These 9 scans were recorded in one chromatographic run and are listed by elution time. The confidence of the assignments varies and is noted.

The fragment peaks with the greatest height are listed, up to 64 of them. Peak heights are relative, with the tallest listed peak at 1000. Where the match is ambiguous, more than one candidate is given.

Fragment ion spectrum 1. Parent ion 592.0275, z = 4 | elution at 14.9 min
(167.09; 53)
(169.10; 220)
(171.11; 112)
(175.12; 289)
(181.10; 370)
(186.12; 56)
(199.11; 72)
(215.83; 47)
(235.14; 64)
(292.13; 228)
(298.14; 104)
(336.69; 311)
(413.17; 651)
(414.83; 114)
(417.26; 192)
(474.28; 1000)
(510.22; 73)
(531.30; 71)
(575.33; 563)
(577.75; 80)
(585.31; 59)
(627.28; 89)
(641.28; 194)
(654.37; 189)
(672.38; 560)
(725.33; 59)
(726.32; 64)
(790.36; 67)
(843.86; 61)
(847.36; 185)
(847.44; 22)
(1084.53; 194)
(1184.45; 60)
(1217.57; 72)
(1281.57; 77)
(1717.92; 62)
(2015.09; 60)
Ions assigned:
175.12: y1
417.26: y4
474.28: y5
575.33: y6
672.38: y7
336.69: y7(2+)
1084.53: y11
292.13: b2
510.22: b7(2+)
1281.57: b9
641.28: b9(2+)
725.33: b11(2+)
847.36: b13(2+)
654.37: y7-18
169.10: internal PA
171.11: internal PT-28
181.10: internal PT-18
186.12: internal GK
199.11: internal PT
298.14: internal PAE
413.17: internal PAED
Proposed sequence: YQEEM(+15.99)KH(+57.02)YVPAEDPTGGGKR
Est. probability: 15%
Other possibilities: YQEE(+57.02)M(+15.99)KHYVPAEDPTGGGKR (confidence 10%); YQE(+57.02)EM(+15.99)KHYVPAEDPTGGGKR (confidence 10%); other (confidence 65%)
Same sequence; the site is what is uncertain.

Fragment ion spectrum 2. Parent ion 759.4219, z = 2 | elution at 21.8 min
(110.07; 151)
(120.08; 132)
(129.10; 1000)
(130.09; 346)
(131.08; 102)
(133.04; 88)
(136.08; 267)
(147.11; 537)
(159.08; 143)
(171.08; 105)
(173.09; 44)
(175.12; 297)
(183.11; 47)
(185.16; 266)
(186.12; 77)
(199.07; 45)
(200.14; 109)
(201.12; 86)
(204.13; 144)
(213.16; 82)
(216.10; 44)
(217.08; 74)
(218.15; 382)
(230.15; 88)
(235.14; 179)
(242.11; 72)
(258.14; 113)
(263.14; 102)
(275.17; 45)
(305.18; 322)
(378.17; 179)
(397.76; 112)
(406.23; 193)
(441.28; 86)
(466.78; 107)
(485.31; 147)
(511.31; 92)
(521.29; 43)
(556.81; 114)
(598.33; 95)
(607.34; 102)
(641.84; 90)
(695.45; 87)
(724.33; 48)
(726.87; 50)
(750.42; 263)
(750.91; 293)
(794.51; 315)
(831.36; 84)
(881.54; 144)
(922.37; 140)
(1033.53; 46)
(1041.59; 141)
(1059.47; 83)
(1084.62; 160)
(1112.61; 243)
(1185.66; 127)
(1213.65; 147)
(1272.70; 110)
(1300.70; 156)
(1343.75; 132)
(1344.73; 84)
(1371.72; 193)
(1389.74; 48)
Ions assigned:
147.11: y1
218.15: y2
305.18: y3
406.23: y4
724.33: y7
1033.53: y10
485.31: b4
695.45: b6
794.51: b7
397.76: b7(2+)
881.54: b8
441.28: b8(2+)
1041.59: b9
521.29: b9(2+)
1112.61: b10
556.81: b10(2+)
1213.65: b11
607.34: b11(2+)
1300.70: b12
1371.72: b13
129.10: y1-18
130.09: y1-17
200.14: y2-18
201.12: y2-17
1185.66: y11-18
598.33: b11-18(2+)
641.84: b12-18(2+)
1084.62: a10
1272.70: a12
750.42: parent-18(2+)
750.91: parent-17(2+)
131.08: internal SA-28
159.08: internal SA
173.09: internal AT
185.16: internal IV-28
213.16: internal IV
133.04: immonium C(cam)
Proposed sequence: NSIK(+42.05)PIVSC(+57.02)ATSAK
Est. probability: 85%
Other possibilities: other (confidence 15%)

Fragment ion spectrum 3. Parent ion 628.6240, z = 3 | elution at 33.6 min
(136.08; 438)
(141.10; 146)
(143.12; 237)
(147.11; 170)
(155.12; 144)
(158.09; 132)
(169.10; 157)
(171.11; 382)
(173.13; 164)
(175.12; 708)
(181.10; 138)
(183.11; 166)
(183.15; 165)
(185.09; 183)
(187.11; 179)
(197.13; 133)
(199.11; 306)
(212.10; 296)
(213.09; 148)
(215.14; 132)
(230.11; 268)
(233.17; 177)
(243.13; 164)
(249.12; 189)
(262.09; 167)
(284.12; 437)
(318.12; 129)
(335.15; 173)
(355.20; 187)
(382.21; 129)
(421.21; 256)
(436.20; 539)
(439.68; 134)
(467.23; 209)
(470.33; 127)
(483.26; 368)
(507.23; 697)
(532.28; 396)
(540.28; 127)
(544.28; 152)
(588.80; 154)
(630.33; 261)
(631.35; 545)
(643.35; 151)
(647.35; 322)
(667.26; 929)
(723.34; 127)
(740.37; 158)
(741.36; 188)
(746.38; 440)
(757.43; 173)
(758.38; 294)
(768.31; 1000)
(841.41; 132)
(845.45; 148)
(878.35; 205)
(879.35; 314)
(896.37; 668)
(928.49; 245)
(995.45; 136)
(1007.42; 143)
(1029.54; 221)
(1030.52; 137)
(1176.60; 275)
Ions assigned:
175.12: y1
335.15: y2
436.20: y3
507.23: y4
667.26: y5
768.31: y6
896.37: y7
199.11: b2
483.26: b5
630.33: b6
758.38: b7
158.09: y1-17
318.12: y2-17
878.35: y7-18
879.35: y7-17
439.68: y7-18(2+)
181.10: b2-18
740.37: b7-18
741.36: b7-17
841.41: b8-18
171.11: a2
212.10: internal QT-18
230.11: internal QT
262.09: internal TC(+57.02)
382.21: internal PLGN
Proposed sequence: TPLGNFQTQQTC(+57.02)ATC(+57.02)R via the M+1 peak
Est. probability: 99%

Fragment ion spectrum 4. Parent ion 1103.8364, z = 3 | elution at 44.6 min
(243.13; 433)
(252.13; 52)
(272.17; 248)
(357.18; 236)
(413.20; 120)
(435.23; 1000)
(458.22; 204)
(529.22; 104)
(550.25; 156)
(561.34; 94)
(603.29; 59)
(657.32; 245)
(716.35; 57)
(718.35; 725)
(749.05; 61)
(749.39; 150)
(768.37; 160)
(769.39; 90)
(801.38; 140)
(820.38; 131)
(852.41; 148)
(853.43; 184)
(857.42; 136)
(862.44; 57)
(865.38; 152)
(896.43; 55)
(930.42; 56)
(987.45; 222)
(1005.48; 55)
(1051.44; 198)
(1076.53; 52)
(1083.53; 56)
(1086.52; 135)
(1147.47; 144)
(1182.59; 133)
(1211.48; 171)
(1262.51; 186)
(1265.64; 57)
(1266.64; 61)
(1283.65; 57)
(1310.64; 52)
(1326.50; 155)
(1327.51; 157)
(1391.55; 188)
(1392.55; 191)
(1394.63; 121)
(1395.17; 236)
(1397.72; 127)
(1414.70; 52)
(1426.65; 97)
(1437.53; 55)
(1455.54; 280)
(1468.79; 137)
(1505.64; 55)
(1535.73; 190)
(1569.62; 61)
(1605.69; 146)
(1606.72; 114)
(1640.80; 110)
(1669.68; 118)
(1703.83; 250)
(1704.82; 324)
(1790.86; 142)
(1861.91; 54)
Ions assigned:
272.17: y2
435.23: y3
550.25: y4
718.35: y6
865.38: y7
1051.44: y9
1211.48: y10
1326.50: y11
1455.54: y12
1669.68: y14
243.13: b2
357.18: b3
458.22: b4
1310.64: b13
603.29: y5-18
801.38: y7-64
930.42: y8-64
1147.47: y10-64
1262.51: y11-64
1437.53: y12-18
529.22: internal PTGASD
1327.51: y11 M+1
Proposed sequence: IENTPTGASDKPVTEVTIEDC(+57.02)GEM(+15.99)PADYRP via the M+1 peak
Est. probability: 90%

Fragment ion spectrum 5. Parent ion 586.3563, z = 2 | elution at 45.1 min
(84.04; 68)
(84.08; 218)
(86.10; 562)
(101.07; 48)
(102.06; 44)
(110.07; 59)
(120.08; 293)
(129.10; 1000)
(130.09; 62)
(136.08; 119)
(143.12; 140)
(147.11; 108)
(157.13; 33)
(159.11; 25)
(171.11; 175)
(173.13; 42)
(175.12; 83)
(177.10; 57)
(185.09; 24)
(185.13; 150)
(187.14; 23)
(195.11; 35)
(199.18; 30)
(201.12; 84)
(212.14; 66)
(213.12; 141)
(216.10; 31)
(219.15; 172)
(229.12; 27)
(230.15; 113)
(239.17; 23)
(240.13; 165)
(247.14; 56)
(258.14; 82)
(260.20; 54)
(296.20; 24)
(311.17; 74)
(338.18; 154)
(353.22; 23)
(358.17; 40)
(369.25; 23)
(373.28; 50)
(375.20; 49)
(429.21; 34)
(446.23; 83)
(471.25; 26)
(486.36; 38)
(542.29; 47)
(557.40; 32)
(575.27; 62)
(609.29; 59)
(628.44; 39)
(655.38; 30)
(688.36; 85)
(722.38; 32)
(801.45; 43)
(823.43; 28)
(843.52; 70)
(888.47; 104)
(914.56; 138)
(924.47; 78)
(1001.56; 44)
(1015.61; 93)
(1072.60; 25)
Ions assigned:
147.11: y1
260.20: y2
373.28: y3
486.36: y4
557.40: y5
628.44: y6
843.52: y8
914.56: y9
1015.61: y10
258.14: b2
130.09: y1-17
240.13: b2-18
311.17: b3-18
129.10: a1
230.15: a2
157.13: internal AL-28
185.13: internal AL
216.10: internal SQ
358.17: internal ASQA
369.25: internal AALL
84.04: immonium Q-17
84.08: immonium K-17
86.10: immonium L/I
101.07: immonium Q
Proposed sequence: (+57.02)-VTASQAALLLK
Est. probability: 90%

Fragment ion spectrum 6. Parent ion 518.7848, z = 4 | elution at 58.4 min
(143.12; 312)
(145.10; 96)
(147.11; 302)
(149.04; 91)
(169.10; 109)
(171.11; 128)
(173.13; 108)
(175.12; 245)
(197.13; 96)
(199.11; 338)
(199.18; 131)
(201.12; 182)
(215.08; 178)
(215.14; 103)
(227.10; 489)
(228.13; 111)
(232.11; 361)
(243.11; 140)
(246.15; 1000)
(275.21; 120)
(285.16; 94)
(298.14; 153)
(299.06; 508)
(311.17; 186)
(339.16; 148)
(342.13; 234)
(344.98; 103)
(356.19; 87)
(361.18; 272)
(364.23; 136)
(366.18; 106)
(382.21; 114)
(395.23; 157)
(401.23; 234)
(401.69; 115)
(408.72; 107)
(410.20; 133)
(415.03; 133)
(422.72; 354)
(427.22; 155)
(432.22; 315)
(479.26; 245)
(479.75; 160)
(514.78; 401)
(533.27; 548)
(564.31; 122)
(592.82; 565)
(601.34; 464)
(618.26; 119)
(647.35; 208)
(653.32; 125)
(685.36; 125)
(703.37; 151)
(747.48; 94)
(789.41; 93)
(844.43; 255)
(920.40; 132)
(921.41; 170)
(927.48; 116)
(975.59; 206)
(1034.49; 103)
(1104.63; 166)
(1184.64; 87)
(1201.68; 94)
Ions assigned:
175.12: y1
246.15: y2
361.18: y3
432.22: y4
533.27: y5
703.37: y7
364.23: b3
844.43: b7
422.72: b7(2+)
479.26: b8(2+)
514.78: b9(2+)
564.31: b10(2+)
1184.64: b11
592.82: b11(2+)
685.36: y7-18
199.18: a2
228.13: internal AVG
366.18: internal HID
Proposed sequence: LLHIDDHIAVGIAGLTADAR via the M+1 peak
Est. probability: 90%

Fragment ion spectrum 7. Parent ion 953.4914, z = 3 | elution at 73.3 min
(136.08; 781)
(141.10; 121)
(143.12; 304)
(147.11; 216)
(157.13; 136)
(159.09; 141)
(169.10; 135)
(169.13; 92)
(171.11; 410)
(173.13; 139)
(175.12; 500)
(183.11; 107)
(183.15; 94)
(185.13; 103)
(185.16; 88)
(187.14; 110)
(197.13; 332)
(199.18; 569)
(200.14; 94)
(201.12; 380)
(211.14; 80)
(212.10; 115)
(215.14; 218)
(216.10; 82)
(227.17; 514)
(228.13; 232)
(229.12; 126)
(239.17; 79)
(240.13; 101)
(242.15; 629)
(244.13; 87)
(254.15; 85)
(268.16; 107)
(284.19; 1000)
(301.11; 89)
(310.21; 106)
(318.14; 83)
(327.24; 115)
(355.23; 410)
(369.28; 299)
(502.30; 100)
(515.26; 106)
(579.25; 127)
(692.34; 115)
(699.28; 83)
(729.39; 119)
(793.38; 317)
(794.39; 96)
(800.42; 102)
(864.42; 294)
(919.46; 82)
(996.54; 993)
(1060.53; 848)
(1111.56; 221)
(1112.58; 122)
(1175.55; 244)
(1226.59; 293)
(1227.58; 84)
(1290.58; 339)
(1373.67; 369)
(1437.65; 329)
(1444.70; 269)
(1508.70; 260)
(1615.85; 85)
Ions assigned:
175.12: y1
579.25: y4
692.34: y5
793.38: y6
864.42: y7
1060.53: y9
1175.55: y10
1290.58: y11
1437.65: y12
1508.70: y13
515.26: y4-64
729.39: y6-64
800.42: y7-64
996.54: y9-64
1111.56: y10-64
1226.59: y11-64
1444.70: y13-64
242.15: internal GLA
268.16: internal PVA
284.19: internal LIG
355.23: internal IGLA
136.08: immonium Y
Proposed sequence: YTVTAMKRLIGLAFDDPVATLEM(+15.99)QR via the M+3 peak
Est. probability: 90%

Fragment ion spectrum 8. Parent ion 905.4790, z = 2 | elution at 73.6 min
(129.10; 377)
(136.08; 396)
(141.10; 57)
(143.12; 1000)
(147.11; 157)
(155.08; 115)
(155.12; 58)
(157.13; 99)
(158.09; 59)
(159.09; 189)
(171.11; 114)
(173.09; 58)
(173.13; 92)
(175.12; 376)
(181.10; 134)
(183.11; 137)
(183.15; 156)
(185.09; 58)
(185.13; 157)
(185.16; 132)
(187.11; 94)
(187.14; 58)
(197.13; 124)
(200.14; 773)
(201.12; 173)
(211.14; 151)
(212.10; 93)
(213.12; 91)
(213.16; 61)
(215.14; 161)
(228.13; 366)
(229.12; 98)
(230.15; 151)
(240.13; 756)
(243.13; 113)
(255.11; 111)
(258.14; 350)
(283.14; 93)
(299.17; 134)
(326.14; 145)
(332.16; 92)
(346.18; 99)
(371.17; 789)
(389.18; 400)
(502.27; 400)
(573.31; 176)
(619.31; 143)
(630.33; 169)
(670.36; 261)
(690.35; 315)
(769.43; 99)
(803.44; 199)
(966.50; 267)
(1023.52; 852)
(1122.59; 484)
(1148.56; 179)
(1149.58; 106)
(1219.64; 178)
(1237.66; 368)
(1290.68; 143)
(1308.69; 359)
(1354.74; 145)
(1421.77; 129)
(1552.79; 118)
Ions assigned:
175.12: y1
346.18: y3
619.31: y6
690.35: y7
803.44: y8
966.50: y9
1023.52: y10
1122.59: y11
171.11: b1
258.14: b2
158.09: y1-17
240.13: b2-18
670.36: b6-18
769.43: b7-18
143.12: a1
230.15: a2
155.08: internal AT-18
157.13: internal LA-28
173.09: internal AT
185.13: internal LA
332.16: internal M(+15.99)LA
136.08: immonium Y
Proposed sequence: (+57.02)-ISM(+15.99)LAVVGYIATATGNR
Est. probability: 65%
Other possibilities: other (confidence 35%)

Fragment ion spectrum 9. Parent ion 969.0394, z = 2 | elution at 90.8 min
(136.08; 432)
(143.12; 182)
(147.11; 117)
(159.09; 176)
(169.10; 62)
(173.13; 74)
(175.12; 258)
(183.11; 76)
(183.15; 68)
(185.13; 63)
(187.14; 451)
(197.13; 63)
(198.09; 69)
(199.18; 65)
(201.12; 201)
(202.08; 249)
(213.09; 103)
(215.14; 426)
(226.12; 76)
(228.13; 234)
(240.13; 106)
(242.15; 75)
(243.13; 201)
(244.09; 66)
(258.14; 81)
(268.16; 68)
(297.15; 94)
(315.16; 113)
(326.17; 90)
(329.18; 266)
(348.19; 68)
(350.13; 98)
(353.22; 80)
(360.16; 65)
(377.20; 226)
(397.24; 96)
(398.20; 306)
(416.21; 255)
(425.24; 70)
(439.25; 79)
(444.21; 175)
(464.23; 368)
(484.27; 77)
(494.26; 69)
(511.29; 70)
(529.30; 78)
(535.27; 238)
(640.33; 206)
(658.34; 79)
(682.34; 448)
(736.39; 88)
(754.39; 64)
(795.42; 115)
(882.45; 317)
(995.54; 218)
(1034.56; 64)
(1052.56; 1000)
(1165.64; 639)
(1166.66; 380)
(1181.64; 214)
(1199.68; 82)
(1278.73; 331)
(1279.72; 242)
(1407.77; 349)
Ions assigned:
147.11: y1
377.20: y3
464.23: y4
535.27: y5
682.34: y6
795.42: y7
882.45: y8
995.54: y9
1052.56: y10
1165.64: y11
1278.73: y12
1407.77: y13
215.14: b2
329.18: b3
416.21: b4
529.30: b5
658.34: b6
258.14: y2-18
1034.56: y10-18
197.13: b2-18
398.20: b4-18
511.29: b5-18
640.33: b6-18
754.39: b7-17
187.14: a2
173.13: internal SL-28
183.11: internal SL-18
201.12: internal SL
202.08: internal NS
228.13: internal LN
243.13: internal LE
297.15: internal LNS-18
315.16: internal LNS
348.19: internal SIF
444.21: internal NSLE
Proposed sequence: TLNSLEILGLSIFASTEK via the M+1 peak
Est. probability: 99%

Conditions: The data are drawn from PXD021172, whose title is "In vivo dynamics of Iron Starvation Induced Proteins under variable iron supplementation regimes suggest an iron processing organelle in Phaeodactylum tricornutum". Biological source: Phaeodactylum tricornutum. Sample conditions: material: cells. Proteins were cut into peptides with trypsin. Spectrometer: Q Exactive Plus.